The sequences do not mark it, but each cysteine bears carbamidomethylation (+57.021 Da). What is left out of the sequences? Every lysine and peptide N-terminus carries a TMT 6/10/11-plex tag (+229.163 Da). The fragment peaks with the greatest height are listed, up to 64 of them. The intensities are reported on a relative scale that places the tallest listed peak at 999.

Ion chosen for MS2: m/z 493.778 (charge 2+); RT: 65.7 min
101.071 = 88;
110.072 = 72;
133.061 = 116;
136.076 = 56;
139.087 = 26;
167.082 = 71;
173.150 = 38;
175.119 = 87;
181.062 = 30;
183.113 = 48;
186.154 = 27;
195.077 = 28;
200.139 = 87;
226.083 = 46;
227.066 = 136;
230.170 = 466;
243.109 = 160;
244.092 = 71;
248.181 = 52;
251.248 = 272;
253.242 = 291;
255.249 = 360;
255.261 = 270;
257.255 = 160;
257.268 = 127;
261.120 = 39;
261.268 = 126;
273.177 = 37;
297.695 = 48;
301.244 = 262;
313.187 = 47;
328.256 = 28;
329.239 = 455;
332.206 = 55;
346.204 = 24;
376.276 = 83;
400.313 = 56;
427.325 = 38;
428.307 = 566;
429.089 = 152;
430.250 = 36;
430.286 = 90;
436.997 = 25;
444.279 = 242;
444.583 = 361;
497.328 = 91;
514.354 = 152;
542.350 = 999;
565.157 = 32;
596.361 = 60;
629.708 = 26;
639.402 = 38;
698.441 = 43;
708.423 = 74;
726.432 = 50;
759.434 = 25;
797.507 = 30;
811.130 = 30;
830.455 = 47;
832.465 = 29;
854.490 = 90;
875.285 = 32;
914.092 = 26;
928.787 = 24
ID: VVNPSQN 99%
Modified residues: only the fixed ones
Monoisotopic mass: 985.5395 Da
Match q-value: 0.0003
Taxon: Cyprinodon variegatus
Annotated peaks: 101.07 [imm Q], 133.06 [y1], 230.17 [whole tag], 243.11 [y2-H2O], 244.09 [y2-NH3], 261.12 [y2], 301.24 [a1], 329.24 [b1], 400.31 [a2], 428.31 [b2], 514.35 [a3], 542.35 [b3], 639.40 [b4], 698.44 [a5], 708.42 [b5-H2O], 726.43 [b5], 854.49 [b6]

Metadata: The specimen is from Cyprinodon variegatus. The sample: run type: fraction series; material: liver; sex: male; TMT mix: 5 ethinyl estradiol 100 ng/L pools and 5 solvent control (DMSO) pools; time: 7 days exposure. Protease used: trypsin. Instrument used: LTQ Orbitrap Elite.